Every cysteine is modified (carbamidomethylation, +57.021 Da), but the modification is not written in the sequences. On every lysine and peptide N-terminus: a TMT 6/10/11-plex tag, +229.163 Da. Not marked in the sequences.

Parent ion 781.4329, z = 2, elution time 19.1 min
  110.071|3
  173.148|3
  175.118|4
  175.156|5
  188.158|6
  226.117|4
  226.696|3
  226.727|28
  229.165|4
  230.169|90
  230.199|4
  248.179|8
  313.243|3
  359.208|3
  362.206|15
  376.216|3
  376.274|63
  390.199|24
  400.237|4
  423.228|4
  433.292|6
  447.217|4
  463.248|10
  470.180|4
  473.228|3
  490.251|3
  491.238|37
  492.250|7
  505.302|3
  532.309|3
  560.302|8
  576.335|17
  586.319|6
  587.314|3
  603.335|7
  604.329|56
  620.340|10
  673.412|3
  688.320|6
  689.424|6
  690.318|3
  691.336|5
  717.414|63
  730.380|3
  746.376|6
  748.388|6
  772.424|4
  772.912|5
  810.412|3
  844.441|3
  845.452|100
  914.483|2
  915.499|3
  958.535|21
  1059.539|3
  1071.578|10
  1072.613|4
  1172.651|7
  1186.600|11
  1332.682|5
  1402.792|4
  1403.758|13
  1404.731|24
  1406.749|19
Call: CTILPQEDK (almost certain)
Modifications: only the fixed ones
Theoretical neutral mass: 1560.8587 Da
Explained intensity: 72%
Bonds covered: 8 of 8
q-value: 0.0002
Fragment assignments: 376.274 (y1), 620.340 (y3), 748.388 (y4), 845.452 (y5), 423.228 (y5++), 958.535 (y6), 1172.651 (y8), 390.199 (b1), 491.238 (b2), 604.329 (b3), 717.414 (b4), 1071.578 (b7), 1186.600 (b8), 730.380 (y4-H2O), 473.228 (b2-H2O), 586.319 (b3-H2O), 362.206 (a1), 463.248 (a2), 576.335 (a3), 689.424 (a4), 772.424 (p-H2O++), 772.912 (p-NH3++), 226.117 (internal PQ), 470.180 (internal PQED), 230.169 (tag ion), 587.314 (b3-H2O 13C)

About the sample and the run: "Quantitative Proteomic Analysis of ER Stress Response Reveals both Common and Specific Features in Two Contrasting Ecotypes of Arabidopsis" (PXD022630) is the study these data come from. Species of origin: Arabidopsis thaliana. Conditions of this sample: material: whole seedlings. Digested with trypsin. Instrument = Q Exactive; fragmentation = HCD.